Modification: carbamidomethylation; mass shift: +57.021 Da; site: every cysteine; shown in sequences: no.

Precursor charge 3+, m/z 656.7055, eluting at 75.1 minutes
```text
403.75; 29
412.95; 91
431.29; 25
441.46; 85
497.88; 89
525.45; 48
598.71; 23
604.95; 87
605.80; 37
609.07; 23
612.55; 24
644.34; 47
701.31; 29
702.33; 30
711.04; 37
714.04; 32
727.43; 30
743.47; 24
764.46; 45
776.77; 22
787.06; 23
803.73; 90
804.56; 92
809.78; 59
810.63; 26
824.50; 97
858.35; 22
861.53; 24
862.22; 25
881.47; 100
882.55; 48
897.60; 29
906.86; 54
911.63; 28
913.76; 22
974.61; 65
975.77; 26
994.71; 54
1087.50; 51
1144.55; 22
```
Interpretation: FVLKEFPILGPDSVAAHK
Reliability: confident
Molecular formula: C94H146N22O24
Theoretical neutral mass: 1967.0880 Da
Bonds covered: 7 of 17
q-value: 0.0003
Matched peaks: y5 at 525.45, y7 at 727.43, y8 at 824.50, y8(2+) at 412.95, y9 at 881.47, y9(2+) at 441.46, y10 at 994.71, y10(2+) at 497.88, b6 at 764.46, b7(2+) at 431.29, b8 at 974.61, b11-H2O(2+) or y6 at 612.55, b7 or y16(2+) at 861.53, y9+i at 882.55, b8+i at 975.77

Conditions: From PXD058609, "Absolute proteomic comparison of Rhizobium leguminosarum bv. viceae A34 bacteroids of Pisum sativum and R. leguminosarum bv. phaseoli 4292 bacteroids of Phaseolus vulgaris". Recorded for this sample: material: root nodule bacteroids. Cleavage enzyme: trypsin. Acquisition details: instrument LTQ Orbitrap, fragmentation CID. Fragments were measured at unit resolution, so match them within 0.5 m/z.